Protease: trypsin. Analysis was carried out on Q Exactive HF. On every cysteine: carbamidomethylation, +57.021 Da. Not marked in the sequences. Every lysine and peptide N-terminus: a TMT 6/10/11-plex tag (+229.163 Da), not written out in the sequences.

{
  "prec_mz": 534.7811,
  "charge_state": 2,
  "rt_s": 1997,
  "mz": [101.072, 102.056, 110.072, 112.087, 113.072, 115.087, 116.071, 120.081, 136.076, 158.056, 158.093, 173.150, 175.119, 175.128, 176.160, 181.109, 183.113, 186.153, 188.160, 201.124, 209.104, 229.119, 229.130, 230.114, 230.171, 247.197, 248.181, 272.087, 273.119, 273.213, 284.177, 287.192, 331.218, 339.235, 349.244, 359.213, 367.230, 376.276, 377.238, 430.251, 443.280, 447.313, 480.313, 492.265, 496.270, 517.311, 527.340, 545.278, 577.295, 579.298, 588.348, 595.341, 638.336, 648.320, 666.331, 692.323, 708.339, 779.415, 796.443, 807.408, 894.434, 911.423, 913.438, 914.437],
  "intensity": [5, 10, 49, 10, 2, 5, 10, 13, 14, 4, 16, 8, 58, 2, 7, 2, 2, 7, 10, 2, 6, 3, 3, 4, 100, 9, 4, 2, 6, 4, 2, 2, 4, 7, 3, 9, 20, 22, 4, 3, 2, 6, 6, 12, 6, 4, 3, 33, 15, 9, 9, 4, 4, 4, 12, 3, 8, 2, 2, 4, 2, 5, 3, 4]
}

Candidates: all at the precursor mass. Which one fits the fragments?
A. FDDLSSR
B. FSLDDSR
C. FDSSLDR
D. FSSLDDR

Option C, FDSSLDR. Matched b and y ions stand at 7 for A, 5 for B, 9 for C and 5 for D.

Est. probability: 99%
Labelled peaks: 112.087 Imm-R-NH3, 120.081 Imm-F, 158.093 y1-NH3, 175.119 y1, 230.171 whole tag, 273.119 y2-NH3, 349.244 a1, 377.238 b1, 492.265 b2, 577.295 y5, 579.298 b3, 638.336 a4, 648.320 b4-H2O, 666.331 b4, 692.323 y6, 779.415 b5, 894.434 b6